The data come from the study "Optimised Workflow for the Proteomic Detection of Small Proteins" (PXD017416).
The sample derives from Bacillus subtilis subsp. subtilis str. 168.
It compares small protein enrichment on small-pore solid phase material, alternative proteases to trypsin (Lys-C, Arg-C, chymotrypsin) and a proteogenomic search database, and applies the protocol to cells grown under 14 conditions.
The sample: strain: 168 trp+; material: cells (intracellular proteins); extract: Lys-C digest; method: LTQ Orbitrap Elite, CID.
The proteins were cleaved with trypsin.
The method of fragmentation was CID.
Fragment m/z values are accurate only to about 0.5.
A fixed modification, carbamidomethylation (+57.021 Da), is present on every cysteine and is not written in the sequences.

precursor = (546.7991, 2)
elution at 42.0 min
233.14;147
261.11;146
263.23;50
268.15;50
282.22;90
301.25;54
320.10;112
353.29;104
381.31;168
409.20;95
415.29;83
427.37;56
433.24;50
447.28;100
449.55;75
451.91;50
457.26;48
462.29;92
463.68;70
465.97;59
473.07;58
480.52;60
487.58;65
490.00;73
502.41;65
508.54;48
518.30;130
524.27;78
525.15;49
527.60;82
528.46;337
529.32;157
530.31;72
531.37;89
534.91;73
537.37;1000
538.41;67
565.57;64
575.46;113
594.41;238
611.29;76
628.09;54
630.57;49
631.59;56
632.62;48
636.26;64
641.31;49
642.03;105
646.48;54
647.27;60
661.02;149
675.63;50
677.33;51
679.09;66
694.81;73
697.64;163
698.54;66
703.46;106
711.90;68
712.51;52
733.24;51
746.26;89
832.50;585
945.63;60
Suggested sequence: FLEQLDLSK [0.99]
Modified residues: none
Formula: C50H81N11O16
Error: -2.4 ppm
Matched intensity: 36%
Bond coverage: 6 of 8
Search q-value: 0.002
Protein: Thiazole synthase (thiG, O31618)
Protein's organism: Bacillus subtilis
Stretches of unproven order: L7-K9
Annotation:
233.14	a2
261.11	b2
462.29	y4
518.30	b4
537.37	precursor-H2O++
575.46	y5
703.46	y6
746.26	b6
832.50	y7
945.63	y8